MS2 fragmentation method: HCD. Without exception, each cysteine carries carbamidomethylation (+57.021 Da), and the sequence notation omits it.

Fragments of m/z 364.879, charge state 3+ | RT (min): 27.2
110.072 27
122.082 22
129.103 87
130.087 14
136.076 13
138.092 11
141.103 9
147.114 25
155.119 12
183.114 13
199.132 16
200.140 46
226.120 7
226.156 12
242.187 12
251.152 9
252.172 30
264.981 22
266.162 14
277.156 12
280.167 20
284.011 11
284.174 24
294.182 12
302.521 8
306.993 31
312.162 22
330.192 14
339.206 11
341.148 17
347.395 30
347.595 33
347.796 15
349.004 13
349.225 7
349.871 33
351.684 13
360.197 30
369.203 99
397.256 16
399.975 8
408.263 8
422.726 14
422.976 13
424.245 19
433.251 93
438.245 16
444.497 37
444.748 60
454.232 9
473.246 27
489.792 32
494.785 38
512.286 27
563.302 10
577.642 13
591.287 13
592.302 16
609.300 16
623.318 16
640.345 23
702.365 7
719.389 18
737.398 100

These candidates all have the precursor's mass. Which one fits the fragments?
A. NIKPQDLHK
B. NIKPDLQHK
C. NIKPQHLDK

NIKPQDLHK, option A. b and y ions that find a matching peak: 10 for A, 7 for B and 7 for C.

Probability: 99%
What each peak is:
| m/z | ion |
|---|---|
| 147.114 | y1 |
| 284.174 | y2 |
| 397.256 | y3 |
| 199.132 | y3^2 |
| 512.286 | y4 |
| 640.345 | y5 |
| 737.398 | y6 |
| 369.203 | y6^2 |
| 433.251 | y7^2 |
| 489.792 | y8^2 |
| 129.103 | y1-H2O |
| 130.087 | y1-NH3 |
| 266.162 | y2-H2O |
| 623.318 | y5-NH3 |
| 312.162 | y5-NH3^2 |
| 719.389 | y6-H2O |
| 360.197 | y6-H2O^2 |
| 424.245 | y7-H2O^2 |
| 339.206 | b3-NH3 |
| 200.140 | a2 |
| 226.120 | int(PQ) |
| 226.156 | int(KP) |
| 242.187 | int(IK) |
| 251.152 | int(LH) |
| 341.148 | int(PQD) |
| 454.232 | int(PQDL) |
| 110.072 | Imm-H |